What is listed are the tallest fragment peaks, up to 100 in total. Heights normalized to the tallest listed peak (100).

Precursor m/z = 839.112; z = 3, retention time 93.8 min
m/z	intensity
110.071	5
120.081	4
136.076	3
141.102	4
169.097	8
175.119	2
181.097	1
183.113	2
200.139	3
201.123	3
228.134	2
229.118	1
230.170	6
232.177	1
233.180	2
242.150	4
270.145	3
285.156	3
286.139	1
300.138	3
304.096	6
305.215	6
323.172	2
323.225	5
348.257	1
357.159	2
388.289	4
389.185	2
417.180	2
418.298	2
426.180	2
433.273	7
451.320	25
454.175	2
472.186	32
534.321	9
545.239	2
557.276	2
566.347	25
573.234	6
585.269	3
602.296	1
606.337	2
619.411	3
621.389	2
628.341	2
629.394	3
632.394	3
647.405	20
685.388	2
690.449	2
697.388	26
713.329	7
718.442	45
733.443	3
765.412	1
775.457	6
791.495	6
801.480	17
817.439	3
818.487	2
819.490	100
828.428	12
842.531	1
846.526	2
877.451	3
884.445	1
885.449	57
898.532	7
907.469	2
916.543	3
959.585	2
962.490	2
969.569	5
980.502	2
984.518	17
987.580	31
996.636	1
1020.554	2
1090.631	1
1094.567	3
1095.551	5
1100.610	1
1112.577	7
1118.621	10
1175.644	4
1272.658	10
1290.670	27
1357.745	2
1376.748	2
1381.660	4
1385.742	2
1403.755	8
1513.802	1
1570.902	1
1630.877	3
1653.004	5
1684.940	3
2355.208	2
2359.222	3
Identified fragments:
m/z 451.320: y1
m/z 566.347: y2
m/z 697.388: y3
m/z 828.428: y4
m/z 885.449: y5
m/z 984.518: y6
m/z 1112.577: y7
m/z 433.273: b1
m/z 534.321: b2
m/z 647.405: b3
m/z 718.442: b4
m/z 819.490: b5
m/z 916.543: b6
m/z 987.580: b7
m/z 1118.621: b8
m/z 1175.644: b9
m/z 1290.670: b10
m/z 1403.755: b11
m/z 1630.877: b13
m/z 1094.567: y7-H2O
m/z 1095.551: y7-NH3
m/z 629.394: b3-H2O
m/z 801.480: b5-H2O
m/z 898.532: b6-H2O
m/z 969.569: b7-H2O
m/z 1100.610: b8-H2O
m/z 1272.658: b10-H2O
m/z 1385.742: b11-H2O
m/z 1513.802: b12-H2O
m/z 619.411: a3
m/z 690.449: a4
m/z 791.495: a5
m/z 959.585: a7
m/z 1090.631: a8
m/z 141.102: PA-CO internal
m/z 169.097: PA internal
m/z 200.139: QV-CO internal
m/z 201.123: DI-CO internal
m/z 228.134: QV internal
m/z 229.118: DI internal
m/z 242.150: IQ internal
m/z 270.145: ATP internal
m/z 285.156: QVG internal
m/z 286.139: GDI internal
m/z 300.138: PAM internal
m/z 304.096: MGD internal
m/z 357.159: PAMG internal
m/z 417.180: MGDI internal
m/z 472.186: PAMGD internal
m/z 585.269: PAMGDI internal
m/z 305.215: cleaved tag
Possible peptides:
  [+304.2071]-QTLATPAMGDIQVGMMDK[+304.2071]: 99%
Formula: C95[13C]14H185N23[15N]4O33S3
Matched intensity: 82%
Taxon: Rattus norvegicus
Observed mass: 2514.314 Da

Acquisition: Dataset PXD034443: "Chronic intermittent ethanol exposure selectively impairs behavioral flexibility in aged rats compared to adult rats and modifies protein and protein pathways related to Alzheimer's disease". organism=Rattus norvegicus. Experimental condition: material: hippocampus; time: young adult (8 weeks old at start); tmt mix: ethanol gavage and water gavage rats; fraction: 4. Protease used: trypsin. The peptides were measured on Q Exactive HF.